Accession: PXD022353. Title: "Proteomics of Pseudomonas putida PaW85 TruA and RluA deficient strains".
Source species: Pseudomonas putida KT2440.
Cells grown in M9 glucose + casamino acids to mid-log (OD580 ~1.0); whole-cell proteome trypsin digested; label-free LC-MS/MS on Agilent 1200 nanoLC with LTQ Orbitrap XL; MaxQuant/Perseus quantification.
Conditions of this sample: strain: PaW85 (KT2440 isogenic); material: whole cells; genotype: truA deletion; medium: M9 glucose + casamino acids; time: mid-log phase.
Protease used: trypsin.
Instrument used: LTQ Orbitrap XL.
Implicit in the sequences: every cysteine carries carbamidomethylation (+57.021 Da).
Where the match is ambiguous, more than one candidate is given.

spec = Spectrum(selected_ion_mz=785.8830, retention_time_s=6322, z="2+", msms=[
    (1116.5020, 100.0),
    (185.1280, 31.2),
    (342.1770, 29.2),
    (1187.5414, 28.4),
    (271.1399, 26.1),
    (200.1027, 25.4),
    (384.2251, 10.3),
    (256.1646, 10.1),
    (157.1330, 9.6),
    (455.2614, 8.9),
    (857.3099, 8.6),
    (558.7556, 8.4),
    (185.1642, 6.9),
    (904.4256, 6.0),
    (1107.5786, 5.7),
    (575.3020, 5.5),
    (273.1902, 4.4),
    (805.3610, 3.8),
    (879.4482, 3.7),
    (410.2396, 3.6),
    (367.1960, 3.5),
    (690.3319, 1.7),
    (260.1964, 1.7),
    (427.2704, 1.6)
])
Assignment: IAAQAPDVDDAEDLK [about even]; or LAAQAPDVDDAEDLK [about even]
Observed mass: 1569.751 Da
Annotated peaks under the best match:
157.1330 a2
185.1280 b2
200.1027 int AQ
256.1646 b3
260.1964 y2
271.1399 int AAQ
342.1770 int AAQA
367.1960 b4-NH3
384.2251 b4
455.2614 b5
558.7556 y10²⁺
575.3020 y5
690.3319 y6
805.3610 y7
904.4256 y8
1116.5020 y10
1187.5414 y11